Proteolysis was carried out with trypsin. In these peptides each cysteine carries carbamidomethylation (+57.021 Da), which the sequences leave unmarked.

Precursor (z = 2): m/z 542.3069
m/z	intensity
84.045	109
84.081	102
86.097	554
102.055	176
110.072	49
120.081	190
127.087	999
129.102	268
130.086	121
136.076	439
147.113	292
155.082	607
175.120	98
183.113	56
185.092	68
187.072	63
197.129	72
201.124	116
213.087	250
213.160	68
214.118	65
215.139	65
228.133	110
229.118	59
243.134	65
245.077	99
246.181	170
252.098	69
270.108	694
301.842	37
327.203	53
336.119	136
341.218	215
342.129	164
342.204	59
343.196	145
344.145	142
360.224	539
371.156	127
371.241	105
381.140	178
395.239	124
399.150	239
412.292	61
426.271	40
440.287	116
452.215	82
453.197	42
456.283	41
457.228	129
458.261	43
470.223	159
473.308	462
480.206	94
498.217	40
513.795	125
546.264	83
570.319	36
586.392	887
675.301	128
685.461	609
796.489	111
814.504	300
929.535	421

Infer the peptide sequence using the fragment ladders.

The precursor ion (m/z 542.3069, charge 2+) has a neutral mass of 1082.599 Da.

The y ions, taken from the C-terminus, build up from water plus a proton (19.018):
y1 147.113: +128.095 = K
y2 246.181: +99.068 = V
y3 360.224: +114.043 = N
y4 473.308: +113.084 = L/I
y5 586.392: +113.084 = L/I
y6 685.461: +99.069 = V
y7 814.504: +129.043 = E
y8 929.535: +115.031 = D
MH+ minus the last y ion: 154.07 = a gap consistent with G + P

Beginning at a proton (1.007), read the b ions from the N-terminus:
b2 155.082: +154.075 = a gap consistent with G + P
b3 270.108: +115.026 = D
b4 399.150: +129.042 = E
b5 498.217: +99.067 = V

Partial sequence: [gap 154.075]DEVLLNVK. Any L could be I.

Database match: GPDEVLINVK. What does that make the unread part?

- GP: calculated 154.074, observed 154.075
The peptide's calculated mass is 1082.597 Da.

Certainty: almost certain
Fragment ions:
147.113	y1
246.181	y2
360.224	y3
473.308	y4
586.392	y5
685.461	y6
814.504	y7
929.535	y8
513.795	y9^2+
155.082	b2
270.108	b3
399.150	b4
498.217	b5
129.102	y1-18
130.086	y1-17
343.196	y3-17
456.283	y4-17
796.489	y7-18
252.098	b3-18
381.140	b4-18
480.206	b5-18
127.087	a2
371.156	a4
470.223	a5
185.092	int(PD-28)
201.124	int(EV-28)
213.087	int(PD)
213.160	int(VL)
214.118	int(NV)
228.133	int(IN)
229.118	int(EV)
245.077	int(DE)
327.203	int(INV)
341.218	int(LIN)
342.129	int(PDE)
342.204	int(EVL)
344.145	int(DEV)
440.287	int(VLIN)
457.228	int(DEVL)
84.045	immonium E-18
84.081	immonium K-17
86.097	immonium L/I
102.055	immonium E